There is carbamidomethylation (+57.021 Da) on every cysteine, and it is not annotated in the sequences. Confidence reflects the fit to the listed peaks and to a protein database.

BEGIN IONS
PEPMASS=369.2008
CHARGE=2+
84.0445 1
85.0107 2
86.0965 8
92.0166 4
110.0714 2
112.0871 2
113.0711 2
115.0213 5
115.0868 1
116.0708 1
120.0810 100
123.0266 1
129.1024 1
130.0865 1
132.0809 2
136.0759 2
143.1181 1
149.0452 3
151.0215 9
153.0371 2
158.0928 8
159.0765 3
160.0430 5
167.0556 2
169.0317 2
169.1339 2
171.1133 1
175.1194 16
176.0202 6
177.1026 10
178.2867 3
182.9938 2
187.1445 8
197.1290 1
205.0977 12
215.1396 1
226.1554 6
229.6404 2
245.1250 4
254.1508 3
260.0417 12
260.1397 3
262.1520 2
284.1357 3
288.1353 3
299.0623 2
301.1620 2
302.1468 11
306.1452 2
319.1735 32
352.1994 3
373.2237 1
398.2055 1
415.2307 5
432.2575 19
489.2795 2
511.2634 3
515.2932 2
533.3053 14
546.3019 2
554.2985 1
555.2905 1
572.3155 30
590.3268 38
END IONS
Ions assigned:
mz,ion
120.0810,imm(F)
590.3268,y6
319.1735,y3
572.3155,y6-H2O
432.2575,y4
175.1194,y1
533.3053,y5
205.0977,b2
302.1468,y3-NH3
177.1026,a2
187.1445,int(TL-CO)
158.0928,y1-NH3
86.0965,imm(L/I)
415.2307,y4-NH3
245.1250,y2-NH3
288.1353,b3-H2O
159.0765,int(GT)
262.1520,y2
306.1452,b3
112.0871,imm(R-NH3)
301.1620,y3-H2O
515.2932,y5-H2O
215.1396,int(TL)
197.1290,int(TL-H2O)
143.1181,int(LG-CO)
171.1133,int(LG)
Leading candidate: FGTLGSR
Conf.: near certain
Molecular formula: C32H52N10O10
Theoretical neutral mass: 736.3868 Da
Precursor error: +0.4 ppm
Matched intensity: 75%
Backbone bonds with an ion: 6 of 6
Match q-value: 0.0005
Protein: E3 ubiquitin-protein ligase TRIM71 (Trim71, Q1PSW8)
Organism: Mus musculus
Observed mass: 736.387 Da

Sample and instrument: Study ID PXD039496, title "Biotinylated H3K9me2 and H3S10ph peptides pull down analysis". The sample was sourced from Mus musculus. Experimental condition: strain: EGFP-SSC cell line; material: spermatogonial stem cell lysate; treatment: H3K9me2 peptide bait; time: 48 h differentiation co-culture; extract: biotin-streptavidin peptide pull-down, on-bead digest. Protein digestion was performed with trypsin. The data come from Orbitrap Fusion Lumos. Where isotope peaks gave a fragment's charge, it was converted to its singly charged m/z.